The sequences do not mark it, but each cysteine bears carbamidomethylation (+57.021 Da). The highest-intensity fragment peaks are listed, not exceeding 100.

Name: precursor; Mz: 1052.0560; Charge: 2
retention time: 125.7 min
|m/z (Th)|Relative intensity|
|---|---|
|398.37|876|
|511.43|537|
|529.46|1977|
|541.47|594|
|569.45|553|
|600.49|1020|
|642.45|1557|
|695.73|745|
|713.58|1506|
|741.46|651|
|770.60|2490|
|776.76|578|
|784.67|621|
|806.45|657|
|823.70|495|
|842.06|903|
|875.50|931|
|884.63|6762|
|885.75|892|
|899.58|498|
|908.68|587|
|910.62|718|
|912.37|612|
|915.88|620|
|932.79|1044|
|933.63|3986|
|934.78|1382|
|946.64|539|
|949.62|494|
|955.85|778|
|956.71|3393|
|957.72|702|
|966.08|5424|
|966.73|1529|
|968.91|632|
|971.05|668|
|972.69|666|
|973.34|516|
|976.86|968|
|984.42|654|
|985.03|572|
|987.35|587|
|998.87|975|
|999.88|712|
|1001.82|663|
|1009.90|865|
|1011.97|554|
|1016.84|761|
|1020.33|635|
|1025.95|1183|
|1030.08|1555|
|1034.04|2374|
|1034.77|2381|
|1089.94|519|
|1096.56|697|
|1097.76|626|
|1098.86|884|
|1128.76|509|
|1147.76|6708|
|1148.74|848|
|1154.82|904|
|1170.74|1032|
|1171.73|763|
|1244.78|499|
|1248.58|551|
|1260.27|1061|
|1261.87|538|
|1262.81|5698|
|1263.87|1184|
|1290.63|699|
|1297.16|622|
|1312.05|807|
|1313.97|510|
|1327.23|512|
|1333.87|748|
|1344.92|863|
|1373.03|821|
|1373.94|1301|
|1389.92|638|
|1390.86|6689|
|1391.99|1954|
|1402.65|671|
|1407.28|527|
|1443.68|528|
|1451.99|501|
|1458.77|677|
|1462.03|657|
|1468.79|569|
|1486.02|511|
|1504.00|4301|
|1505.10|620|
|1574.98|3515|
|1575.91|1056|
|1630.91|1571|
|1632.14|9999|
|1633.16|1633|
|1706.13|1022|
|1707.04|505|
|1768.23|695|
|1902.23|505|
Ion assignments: 398.37 = y4 | 642.45 = y6 | 770.60 = y7 | 933.63 = y8 | 1147.76 = y10 | 1262.81 = y11 | 1390.86 = y12 | 1504.00 = y13 | 1574.98 = y14 | 1632.14 = y15 | 1768.23 = y16 | 884.63 = y16²⁺ | 966.08 = y17²⁺ | 1001.82 = y18²⁺ | 600.49 = b6 | 713.58 = b7 | 956.71 = b9 | 1170.74 = b11 | 1333.87 = b12 | 1462.03 = b13 | 1706.13 = b15 | 1244.78 = y11-H2O | 1486.02 = y13-H2O | 823.70 = b8-H2O | 1902.23 = b18-NH3 | 529.46 = y5 or b5 | 934.78 = y8 13C | 957.72 = b9 13C | 1148.74 = y10 13C | 1171.73 = b11 13C | 1263.87 = y11 13C | 1391.99 = y12 13C | 1505.10 = y13 13C | 1575.91 = y14 13C | 1633.16 = y15 13C | 1707.04 = b15 13C
Peptide: TAYK[+8.0142]GALQDTIYQLMGGVR[+10.0083]
Conf.: almost certain
Mods: a heavy SILAC label on K4 and a heavy SILAC label on R19
Molecular formula: C80[13C]12H149N19[15N]6O28S
Source protein: Inosine-5'-monophosphate dehydrogenase (guaB, P65169)
Organism: Staphylococcus aureus
Precursor neutral mass: 2102.097 Da
Residues the ladder does not order: T10-I11, L14-M15, G16-R19

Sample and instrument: The sample is from Staphylococcus aureus subsp. aureus str. Newman. Protease for the digest: trypsin. Fragment ions were generated by CID. Fragment masses are of low resolution, good to about 0.5 m/z.